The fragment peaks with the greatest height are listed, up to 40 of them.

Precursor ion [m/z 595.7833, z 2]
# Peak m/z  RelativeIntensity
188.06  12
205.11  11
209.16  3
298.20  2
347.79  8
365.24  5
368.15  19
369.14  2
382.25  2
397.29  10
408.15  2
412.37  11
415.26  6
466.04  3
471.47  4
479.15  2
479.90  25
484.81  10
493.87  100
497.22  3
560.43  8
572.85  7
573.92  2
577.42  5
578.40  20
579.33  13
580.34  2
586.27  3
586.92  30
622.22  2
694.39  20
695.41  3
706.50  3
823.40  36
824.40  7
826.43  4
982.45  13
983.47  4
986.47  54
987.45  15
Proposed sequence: AHRTLDEYW (very high, 99%)
PTMs: none
Molecular formula: C54H75N15O16
Matched intensity: 78%
Bond coverage: 6 of 8
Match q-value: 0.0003
Organism: Homo sapiens
Termini: one end was not made by the enzyme
Annotated peaks: 188.06: y1-NH3, 205.11: y1, 209.16: b2, 347.79: b6++, 365.24: b3, 368.15: y2, 369.14: y2 13C, 412.37: b7++, 479.15: y3-H2O, 484.81: b8-H2O++, 493.87: b8++, 497.22: y3, 560.43: y8++, 586.92: prec-H2O++, 694.39: b6, 695.41: b6 13C, 823.40: b7, 824.40: b7 13C, 826.43: y6, 982.45: y7, 983.47: y7 13C, 986.47: b8, 987.45: b8 13C

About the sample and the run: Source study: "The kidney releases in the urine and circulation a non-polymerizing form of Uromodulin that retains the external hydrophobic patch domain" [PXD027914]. Species sampled: Homo sapiens. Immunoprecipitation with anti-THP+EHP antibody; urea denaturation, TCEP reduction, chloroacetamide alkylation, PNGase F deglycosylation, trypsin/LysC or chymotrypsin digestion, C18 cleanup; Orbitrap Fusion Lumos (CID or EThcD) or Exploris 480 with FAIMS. Experimental condition: method: Orbitrap Fusion Lumos, chymotrypsin digest, CID. Digestion was done with chymotrypsin. Fragmentation method: CID. MS2 resolution: low (0.5 m/z tolerance).